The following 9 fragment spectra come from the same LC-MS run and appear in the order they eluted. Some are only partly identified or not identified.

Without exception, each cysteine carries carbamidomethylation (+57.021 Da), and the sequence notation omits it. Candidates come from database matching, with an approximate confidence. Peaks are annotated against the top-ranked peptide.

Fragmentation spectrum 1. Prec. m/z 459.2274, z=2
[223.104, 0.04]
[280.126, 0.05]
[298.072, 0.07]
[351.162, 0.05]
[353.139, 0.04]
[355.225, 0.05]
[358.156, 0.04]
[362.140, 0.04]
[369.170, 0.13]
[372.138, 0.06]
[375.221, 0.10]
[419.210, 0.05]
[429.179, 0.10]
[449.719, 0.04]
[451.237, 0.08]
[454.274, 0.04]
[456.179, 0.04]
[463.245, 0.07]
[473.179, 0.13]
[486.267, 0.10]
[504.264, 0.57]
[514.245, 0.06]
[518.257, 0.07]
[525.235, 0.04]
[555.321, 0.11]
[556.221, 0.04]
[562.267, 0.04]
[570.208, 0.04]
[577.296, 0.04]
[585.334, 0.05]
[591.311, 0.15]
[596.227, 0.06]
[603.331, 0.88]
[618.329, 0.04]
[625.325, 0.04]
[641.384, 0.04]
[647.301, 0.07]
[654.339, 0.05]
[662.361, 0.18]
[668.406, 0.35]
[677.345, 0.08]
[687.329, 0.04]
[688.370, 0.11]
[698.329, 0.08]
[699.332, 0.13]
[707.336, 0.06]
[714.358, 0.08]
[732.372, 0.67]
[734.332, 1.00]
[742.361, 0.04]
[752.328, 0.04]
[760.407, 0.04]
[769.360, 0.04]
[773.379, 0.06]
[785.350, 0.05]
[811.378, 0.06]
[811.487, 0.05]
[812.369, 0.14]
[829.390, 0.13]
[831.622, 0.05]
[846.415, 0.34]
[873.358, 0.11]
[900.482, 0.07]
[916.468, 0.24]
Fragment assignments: int(EVE) = 358.156, y3 = 375.221, y4 = 504.264, y5 = 603.331, y6-H2O = 714.358, y6 = 732.372, y7-NH3 = 829.390, y7 = 846.415
Call: ANEVEDIK
Assignment confidence: 95%
Modified residues: none | Formula: C38H64N10O16 | Cleavages seen: 5 of 7

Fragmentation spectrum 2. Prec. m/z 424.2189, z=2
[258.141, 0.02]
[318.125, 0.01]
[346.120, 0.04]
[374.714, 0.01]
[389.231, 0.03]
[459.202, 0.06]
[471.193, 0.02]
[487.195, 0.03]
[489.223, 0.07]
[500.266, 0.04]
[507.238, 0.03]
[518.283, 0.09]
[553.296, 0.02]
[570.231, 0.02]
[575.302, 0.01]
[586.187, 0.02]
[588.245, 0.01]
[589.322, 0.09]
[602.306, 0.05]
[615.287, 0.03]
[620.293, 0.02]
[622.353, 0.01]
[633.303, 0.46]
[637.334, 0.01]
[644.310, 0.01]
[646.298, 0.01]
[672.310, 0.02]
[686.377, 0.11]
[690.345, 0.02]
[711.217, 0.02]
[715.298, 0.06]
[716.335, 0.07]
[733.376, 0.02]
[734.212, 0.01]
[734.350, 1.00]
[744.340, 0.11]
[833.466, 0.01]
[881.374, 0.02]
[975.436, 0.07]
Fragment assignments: y2-H2O = 258.141, b4 = 459.202, y4-H2O = 500.266, y4 = 518.283, y5-H2O = 615.287, y5 = 633.303, y6-H2O = 716.335, y6 = 734.350
Call: LTDELEK
Assignment confidence: 75%

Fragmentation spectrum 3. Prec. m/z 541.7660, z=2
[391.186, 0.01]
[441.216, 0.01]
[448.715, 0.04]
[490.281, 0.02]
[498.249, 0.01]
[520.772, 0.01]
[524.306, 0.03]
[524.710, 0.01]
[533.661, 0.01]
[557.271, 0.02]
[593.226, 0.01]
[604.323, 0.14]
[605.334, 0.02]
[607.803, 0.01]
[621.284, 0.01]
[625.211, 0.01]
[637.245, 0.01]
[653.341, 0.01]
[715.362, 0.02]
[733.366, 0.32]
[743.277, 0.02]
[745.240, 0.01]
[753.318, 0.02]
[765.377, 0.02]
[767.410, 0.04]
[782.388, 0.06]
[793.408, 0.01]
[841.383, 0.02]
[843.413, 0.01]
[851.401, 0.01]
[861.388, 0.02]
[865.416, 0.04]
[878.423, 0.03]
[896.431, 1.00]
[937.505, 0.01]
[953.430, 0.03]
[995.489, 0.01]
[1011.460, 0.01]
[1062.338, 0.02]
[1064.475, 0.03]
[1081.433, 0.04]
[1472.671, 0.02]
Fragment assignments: y7(2+) = 448.715, y4 = 490.281, y8(2+) = 498.249, y5 = 604.323, y6-H2O = 715.362, y6 = 733.366, y7-H2O = 878.423, y7 = 896.431, y8 = 995.489
Call: SVYENETLK
Assignment confidence: 95%
Modified residues: none | Formula: C47H75N11O18 | Cleavages seen: 5 of 8

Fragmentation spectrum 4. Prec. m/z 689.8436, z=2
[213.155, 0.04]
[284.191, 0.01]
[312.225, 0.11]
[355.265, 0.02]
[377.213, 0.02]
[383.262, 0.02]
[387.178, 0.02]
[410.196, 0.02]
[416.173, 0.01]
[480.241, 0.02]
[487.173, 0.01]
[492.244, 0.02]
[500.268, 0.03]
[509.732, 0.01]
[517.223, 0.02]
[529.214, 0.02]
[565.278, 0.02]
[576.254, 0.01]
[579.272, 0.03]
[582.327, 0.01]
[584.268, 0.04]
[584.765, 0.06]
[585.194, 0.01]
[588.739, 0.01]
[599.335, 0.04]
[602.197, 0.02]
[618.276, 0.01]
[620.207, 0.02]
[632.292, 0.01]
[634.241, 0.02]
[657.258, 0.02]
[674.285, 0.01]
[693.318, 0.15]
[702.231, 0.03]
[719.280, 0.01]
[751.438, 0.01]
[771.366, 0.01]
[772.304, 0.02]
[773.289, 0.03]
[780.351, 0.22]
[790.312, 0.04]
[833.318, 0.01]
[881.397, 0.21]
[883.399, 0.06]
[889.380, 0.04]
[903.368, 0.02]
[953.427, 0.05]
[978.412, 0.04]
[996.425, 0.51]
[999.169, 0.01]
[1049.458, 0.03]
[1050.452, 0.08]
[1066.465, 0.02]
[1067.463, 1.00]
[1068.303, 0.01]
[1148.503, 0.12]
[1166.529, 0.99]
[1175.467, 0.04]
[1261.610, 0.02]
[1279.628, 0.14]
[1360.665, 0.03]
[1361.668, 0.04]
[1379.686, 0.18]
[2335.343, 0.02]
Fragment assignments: b3 = 312.225, y7 = 881.397, y8-H2O = 1049.458, y8-NH3 = 1050.452, y8 = 1067.463, y9-H2O = 1148.503, y9 = 1166.529, y10-H2O = 1261.610, y10 = 1279.628
Call: VLVWDCKAIM(ox)Q
Assignment confidence: 60%

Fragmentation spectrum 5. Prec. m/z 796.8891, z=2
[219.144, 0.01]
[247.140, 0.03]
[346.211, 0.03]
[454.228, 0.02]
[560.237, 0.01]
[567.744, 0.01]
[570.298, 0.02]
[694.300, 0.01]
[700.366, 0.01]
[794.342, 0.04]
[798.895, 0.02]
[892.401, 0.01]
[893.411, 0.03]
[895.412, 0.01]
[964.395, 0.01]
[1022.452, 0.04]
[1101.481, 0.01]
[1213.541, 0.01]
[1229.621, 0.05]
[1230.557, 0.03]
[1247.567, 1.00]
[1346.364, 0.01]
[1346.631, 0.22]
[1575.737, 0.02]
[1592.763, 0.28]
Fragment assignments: none made
Call: unidentified

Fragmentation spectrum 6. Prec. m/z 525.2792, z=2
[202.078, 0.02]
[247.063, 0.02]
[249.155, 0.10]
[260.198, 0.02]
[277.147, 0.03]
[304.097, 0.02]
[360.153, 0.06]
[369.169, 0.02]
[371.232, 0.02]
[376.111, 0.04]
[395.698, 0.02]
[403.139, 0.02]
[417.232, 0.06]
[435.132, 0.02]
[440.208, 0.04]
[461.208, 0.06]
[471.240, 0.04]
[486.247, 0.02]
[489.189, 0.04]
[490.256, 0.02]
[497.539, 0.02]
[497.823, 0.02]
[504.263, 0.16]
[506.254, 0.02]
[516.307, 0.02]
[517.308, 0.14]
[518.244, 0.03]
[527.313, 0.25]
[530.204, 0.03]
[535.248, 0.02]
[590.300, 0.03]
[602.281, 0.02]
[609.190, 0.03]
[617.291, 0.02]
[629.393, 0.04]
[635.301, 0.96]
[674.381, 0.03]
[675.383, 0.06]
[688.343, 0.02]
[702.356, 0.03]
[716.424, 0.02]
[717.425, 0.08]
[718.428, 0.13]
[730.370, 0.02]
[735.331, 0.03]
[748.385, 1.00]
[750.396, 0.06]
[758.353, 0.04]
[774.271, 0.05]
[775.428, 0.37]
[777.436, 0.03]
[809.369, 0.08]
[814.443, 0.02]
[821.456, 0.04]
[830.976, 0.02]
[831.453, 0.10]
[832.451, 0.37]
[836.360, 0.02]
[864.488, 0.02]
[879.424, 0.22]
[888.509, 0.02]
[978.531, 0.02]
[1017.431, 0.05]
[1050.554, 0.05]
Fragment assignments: y4 = 516.307, y5 = 629.393, y6 = 716.424, y7 = 831.453, y8 = 978.531
Call: AFDSLVLER
Assignment confidence: 70%
Looks chimeric with: GDMLMDELK, 2+, precursor 526.24. Ions: y4 = 504.263, y5 = 635.301, y6 = 748.385, y7 = 879.424

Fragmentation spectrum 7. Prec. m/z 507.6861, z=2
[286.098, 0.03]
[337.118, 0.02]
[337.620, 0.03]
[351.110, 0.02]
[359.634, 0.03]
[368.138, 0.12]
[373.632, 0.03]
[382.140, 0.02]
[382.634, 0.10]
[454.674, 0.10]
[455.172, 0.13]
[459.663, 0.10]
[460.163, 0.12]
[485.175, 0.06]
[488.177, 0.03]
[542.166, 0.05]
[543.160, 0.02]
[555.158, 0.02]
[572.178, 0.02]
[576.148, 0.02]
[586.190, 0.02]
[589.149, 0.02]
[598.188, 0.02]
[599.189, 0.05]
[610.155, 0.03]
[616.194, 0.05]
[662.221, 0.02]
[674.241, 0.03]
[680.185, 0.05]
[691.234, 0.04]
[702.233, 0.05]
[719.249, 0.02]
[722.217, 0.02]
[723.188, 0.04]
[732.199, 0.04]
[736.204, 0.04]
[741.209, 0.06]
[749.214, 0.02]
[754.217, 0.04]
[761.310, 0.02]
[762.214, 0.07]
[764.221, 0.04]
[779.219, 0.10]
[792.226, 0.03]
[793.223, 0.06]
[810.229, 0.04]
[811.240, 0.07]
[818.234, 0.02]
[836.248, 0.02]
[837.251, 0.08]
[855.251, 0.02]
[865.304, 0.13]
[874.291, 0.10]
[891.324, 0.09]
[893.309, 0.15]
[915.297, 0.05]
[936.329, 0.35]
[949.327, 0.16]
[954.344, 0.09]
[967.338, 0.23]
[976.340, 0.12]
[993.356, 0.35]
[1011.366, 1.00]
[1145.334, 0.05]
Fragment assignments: none made
Call: unknown

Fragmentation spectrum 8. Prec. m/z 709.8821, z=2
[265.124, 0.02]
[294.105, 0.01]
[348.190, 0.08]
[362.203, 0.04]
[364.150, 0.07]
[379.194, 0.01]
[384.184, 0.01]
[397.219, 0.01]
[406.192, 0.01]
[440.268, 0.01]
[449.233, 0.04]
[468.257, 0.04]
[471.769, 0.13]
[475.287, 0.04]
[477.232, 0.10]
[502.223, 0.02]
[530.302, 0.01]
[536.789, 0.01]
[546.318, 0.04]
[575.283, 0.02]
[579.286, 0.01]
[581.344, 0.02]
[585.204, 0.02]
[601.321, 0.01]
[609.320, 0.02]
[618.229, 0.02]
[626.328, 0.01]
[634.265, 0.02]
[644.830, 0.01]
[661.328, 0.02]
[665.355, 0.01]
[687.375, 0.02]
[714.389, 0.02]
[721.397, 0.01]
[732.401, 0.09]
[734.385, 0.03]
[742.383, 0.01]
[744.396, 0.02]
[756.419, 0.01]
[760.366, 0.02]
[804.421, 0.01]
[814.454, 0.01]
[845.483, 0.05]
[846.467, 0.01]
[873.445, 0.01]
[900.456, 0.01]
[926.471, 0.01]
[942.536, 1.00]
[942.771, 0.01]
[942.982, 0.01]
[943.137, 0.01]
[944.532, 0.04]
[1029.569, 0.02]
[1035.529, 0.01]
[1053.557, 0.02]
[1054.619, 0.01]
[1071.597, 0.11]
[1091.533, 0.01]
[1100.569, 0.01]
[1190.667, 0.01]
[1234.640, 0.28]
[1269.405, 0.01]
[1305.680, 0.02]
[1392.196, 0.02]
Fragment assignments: none made
Call: no peptide assigned

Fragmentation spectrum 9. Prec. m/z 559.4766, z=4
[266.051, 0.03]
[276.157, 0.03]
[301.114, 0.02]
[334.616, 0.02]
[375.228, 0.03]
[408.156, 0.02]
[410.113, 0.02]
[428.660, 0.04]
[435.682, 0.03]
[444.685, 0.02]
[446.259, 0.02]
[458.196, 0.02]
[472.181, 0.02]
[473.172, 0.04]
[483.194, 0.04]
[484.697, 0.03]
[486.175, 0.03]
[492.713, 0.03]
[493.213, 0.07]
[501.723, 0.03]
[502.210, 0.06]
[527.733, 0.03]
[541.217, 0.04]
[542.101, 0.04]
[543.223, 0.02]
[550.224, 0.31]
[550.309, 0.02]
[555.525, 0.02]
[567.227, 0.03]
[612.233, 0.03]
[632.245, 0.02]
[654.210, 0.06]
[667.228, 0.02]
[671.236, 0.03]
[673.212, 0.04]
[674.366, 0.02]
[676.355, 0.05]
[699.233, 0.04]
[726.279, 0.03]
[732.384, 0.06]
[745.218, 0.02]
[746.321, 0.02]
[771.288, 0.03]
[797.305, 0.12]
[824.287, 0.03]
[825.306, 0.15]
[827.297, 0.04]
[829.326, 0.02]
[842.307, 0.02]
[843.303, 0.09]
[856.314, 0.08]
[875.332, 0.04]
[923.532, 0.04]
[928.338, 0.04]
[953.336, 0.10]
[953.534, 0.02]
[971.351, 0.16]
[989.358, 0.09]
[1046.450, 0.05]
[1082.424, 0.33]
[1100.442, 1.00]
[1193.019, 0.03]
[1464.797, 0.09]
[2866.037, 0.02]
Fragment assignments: none made
Call: no confident match

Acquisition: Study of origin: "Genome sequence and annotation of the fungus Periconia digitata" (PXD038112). The sample under study is from Periconia digitata. The peptides come from proteins digested with trypsin. The measurements were made on timsTOF Pro.